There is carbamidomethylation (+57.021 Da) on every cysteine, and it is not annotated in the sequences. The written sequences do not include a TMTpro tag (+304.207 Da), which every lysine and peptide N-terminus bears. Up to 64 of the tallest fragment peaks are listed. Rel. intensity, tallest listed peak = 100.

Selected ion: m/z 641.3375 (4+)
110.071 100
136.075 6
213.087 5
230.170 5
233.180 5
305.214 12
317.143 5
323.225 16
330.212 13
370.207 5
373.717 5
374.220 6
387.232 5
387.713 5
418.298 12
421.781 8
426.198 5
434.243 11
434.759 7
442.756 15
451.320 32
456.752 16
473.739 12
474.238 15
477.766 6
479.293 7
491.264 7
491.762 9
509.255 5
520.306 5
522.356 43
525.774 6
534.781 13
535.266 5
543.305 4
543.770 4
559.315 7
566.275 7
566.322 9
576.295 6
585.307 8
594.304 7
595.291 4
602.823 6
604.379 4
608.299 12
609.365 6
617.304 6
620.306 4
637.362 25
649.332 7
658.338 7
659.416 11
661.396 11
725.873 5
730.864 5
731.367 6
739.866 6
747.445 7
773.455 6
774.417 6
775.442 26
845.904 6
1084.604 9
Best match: IWGNHSSTQYPDVNHAK
Conf.: 0.99
Modifications: only the fixed ones | Theoretical neutral mass: 2561.3272 Da | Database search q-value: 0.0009 | Termini: one end was not made by the enzyme | Order not fixed by the main ion series: S6-T8, P11-D12
Peak annotations: {"y1": 451.320, "y2": 522.356, "y3": 659.416, "y3++": 330.212, "y4": 773.455, "y4++": 387.232, "y7": 1084.604, "b1": 418.298, "b2": 604.379, "b3": 661.396, "b4": 775.442, "b5++": 456.752, "b8++": 594.304, "b9++": 658.338, "b10++": 739.866, "b12++": 845.904, "b6-H2O++": 491.264, "b6-NH3++": 491.762, "b7-H2O++": 534.781, "b7-NH3++": 535.266, "b8-H2O++": 585.307, "b9-H2O++": 649.332, "b10-H2O++": 730.864, "a4": 747.445, "int(PD)": 213.087, "int(STQ)": 317.143, "int(PDVN)": 426.198, "imm H": 110.071, "imm Y": 136.075, "cleaved tag": 305.214, "b10-H2O++ M+1": 731.367}

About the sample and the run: Origin (species): Homo sapiens. Recorded for this sample: run type: fraction series; material: spinal cord tissue; extract: high-pH reversed-phase peptide fraction; fraction: 05. Digestion was done with trypsin. MS2 spectra: HCD, acquired on Orbitrap Astral.